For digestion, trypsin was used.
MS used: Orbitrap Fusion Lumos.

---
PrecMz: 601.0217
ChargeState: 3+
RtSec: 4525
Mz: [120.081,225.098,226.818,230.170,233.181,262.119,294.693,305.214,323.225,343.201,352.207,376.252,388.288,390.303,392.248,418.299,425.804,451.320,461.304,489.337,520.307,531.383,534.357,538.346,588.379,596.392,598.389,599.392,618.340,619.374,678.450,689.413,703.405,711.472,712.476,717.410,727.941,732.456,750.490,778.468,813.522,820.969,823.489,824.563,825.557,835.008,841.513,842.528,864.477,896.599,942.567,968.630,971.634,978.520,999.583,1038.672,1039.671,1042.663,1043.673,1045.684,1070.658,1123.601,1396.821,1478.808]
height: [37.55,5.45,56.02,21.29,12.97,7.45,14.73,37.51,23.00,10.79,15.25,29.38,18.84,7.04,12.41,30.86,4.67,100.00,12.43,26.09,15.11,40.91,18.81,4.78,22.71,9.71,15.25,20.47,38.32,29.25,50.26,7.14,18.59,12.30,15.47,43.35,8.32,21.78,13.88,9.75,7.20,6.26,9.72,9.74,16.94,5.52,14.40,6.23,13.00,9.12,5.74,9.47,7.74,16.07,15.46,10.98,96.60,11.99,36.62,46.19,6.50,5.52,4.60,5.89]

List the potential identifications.
(tmtpro)-ILFYTGVN(deam)HK(tmtpro) [0.99]

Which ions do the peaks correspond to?
451.320: y1 +K(tmtpro) | 588.379: y2 +H | 294.693: y2(2+) | 703.405: y3 +N(deam) | 352.207: y3(2+) | 1123.601: y7 | 418.299: b1 +(tmtpro)-I | 531.383: b2 +L | 678.450: b3 +F | 841.513: b4 +Y | 942.567: b5 +T | 999.583: b6 +G | 390.303: a1 | 813.522: a4 | 120.081: Imm-F | 305.214: intact tag